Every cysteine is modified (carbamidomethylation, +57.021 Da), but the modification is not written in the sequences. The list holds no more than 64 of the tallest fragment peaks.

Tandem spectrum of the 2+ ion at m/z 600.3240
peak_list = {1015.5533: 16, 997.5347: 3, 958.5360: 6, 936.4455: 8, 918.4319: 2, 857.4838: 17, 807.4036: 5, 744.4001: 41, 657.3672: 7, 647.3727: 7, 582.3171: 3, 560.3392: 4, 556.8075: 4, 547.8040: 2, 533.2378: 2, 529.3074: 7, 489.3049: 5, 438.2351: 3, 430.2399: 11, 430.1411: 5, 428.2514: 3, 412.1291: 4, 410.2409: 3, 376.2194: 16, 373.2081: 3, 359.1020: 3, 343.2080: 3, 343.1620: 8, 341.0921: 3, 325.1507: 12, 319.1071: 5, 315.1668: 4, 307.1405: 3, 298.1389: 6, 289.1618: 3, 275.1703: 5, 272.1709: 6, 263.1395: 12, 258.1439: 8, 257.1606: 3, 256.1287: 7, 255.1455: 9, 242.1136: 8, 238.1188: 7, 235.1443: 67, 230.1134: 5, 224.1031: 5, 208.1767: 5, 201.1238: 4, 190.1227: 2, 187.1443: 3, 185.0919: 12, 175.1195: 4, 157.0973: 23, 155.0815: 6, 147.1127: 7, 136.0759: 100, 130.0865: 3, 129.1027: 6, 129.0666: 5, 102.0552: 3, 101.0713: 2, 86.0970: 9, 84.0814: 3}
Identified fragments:
175.1195 → y1 +R
272.1709 → y2 +P
343.2080 → y3 +A
430.2399 → y4 +S
529.3074 → y5 +V
657.3672 → y6 +Q
744.4001 → y7 +S
857.4838 → y8 +I
958.5360 → y9 +T
1015.5533 → y10 +G
556.8075 → y11(2+) +P
185.0919 → b2 +SP
242.1136 → b3 +G
343.1620 → b4 +T
255.1455 → y2-17
997.5347 → y10-18
547.8040 → y11-18(2+)
224.1031 → b3-18
325.1507 → b4-18
438.2351 → b5-18
157.0973 → a2
315.1668 → a4
238.1188 → PGT-18 internal
256.1287 → PGT internal
258.1439 → VSA internal
428.2514 → ISQV internal
86.0970 → imm L/I
101.0713 → imm Q
Possible identities: {"SPGTISQVSAPR": "very strong"}
PTMs: none | Elemental formula: C50H86N16O18 | Theoretical neutral mass: 1198.6306 Da | Error: +2.4 ppm | Bonds covered: 11 of 11 | Precursor neutral mass: 1198.633 Da
Further peaks fit a co-eluting peptide: YVECSALTQK [z=2] - y1 147.1127, b2 263.1395, y2 275.1703, y3 376.2194, y4 489.3049, y5 560.3392, y6 647.3727, y7 807.4036, y8 936.4455

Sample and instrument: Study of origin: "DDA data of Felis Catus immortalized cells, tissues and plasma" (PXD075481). Taxon: Felis catus. Experimental condition: material: brain tissue; health: healthy. The protease here was trypsin. The spectra come from Q Exactive HF, and fragmentation was by HCD.